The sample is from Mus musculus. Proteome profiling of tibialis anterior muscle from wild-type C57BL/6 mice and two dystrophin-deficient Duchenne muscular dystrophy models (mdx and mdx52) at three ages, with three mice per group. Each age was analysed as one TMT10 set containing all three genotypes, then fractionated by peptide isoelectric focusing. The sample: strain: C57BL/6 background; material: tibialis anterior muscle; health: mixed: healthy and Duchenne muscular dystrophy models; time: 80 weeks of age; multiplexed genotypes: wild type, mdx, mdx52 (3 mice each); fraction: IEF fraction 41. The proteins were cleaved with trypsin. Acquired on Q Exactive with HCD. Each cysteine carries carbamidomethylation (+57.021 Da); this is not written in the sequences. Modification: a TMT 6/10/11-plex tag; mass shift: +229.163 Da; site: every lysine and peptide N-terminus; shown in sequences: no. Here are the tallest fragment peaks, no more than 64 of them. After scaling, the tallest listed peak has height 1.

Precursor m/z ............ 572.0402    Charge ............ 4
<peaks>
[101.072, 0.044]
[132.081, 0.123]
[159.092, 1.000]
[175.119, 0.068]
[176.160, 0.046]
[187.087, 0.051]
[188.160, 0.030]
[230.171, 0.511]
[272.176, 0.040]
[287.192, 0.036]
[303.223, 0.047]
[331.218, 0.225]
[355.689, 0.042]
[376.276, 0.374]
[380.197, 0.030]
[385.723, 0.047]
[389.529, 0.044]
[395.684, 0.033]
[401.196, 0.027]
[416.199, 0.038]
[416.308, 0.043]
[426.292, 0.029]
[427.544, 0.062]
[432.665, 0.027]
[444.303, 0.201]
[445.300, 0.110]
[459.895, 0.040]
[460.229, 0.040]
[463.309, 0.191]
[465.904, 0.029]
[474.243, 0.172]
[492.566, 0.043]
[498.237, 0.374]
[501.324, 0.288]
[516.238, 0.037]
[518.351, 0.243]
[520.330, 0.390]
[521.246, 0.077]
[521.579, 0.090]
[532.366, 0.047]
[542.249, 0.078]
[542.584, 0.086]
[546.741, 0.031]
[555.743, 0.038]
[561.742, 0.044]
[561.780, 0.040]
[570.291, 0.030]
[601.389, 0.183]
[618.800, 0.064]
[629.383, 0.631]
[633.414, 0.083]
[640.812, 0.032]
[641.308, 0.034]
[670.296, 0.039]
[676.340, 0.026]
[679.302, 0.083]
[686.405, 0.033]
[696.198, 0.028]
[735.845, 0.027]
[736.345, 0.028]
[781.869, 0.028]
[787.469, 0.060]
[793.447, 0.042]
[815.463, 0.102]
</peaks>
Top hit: TLGQWIAENPDCLGSK and a calcium ion in place of two protons (+37.947 Da), position not fixed by the fragments
Reliability: good, 90%
From protein: Mannose-6-phosphate isomerase (Mpi, Q924M7); Species: Mus musculus
Fragment matches: 376.28 y1, 463.31 y2, 520.33 y3, 633.41 y4, 793.45 y5, 679.30 y10^2, 735.85 y11^2, 331.22 b1, 444.30 b2, 501.32 b3, 629.38 b4, 815.46 b5, 445.30 y2-H2O, 670.30 y10-H2O^2, 426.29 b2-H2O, 303.22 a1, 416.31 a2, 601.39 a4, 787.47 a5, 101.07 Q immonium, 159.09 W immonium, 230.17 cleaved tag, 736.35 y11^2 13C